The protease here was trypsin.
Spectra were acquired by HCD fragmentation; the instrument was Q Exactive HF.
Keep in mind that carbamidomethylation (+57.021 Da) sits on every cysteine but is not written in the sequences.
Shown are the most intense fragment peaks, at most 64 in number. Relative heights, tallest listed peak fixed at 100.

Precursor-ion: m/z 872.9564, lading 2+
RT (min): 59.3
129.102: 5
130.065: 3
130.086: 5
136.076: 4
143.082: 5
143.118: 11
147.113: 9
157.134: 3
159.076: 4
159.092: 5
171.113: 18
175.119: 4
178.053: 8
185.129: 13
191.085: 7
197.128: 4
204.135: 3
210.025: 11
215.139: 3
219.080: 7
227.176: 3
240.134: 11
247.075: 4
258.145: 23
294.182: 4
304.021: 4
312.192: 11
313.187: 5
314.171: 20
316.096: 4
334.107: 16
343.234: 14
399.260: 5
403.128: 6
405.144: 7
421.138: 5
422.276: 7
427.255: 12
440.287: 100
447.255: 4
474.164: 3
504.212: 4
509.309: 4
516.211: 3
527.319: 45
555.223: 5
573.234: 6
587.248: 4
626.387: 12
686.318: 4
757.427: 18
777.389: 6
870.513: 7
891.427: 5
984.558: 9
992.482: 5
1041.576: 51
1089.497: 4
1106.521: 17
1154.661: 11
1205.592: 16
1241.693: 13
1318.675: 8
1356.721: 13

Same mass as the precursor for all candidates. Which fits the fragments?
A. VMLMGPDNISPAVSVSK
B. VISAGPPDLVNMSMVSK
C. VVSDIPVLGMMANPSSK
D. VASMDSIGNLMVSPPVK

Option: D; peptide: VASMDSIGNLMVSPPVK. Matched b and y ions: 1 for A, 1 for B, 1 for C and 15 for D.

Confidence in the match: almost certain, 99%
Annotated peaks: 147.113 y1 | 343.234 y3 | 440.287 y4 | 527.319 y5 | 626.387 y6 | 757.427 y7 | 870.513 y8 | 984.558 y9 | 1041.576 y10 | 1154.661 y11 | 1241.693 y12 | 1356.721 y13 | 171.113 b2 | 258.145 b3 | 504.212 b5 | 129.102 y1-18 | 130.086 y1-17 | 422.276 y4-18 | 509.309 y5-18 | 240.134 b3-18 | 573.234 b6-18 | 686.318 b7-18 | 143.118 a2 | 159.076 AS internal | 191.085 SM-28 internal | 197.128 PV internal | 219.080 SM internal | 247.075 MD internal | 294.182 PPV internal | 316.096 SMD-18 internal | 334.107 SMD internal | 405.144 ASMD internal | 421.138 SMDS internal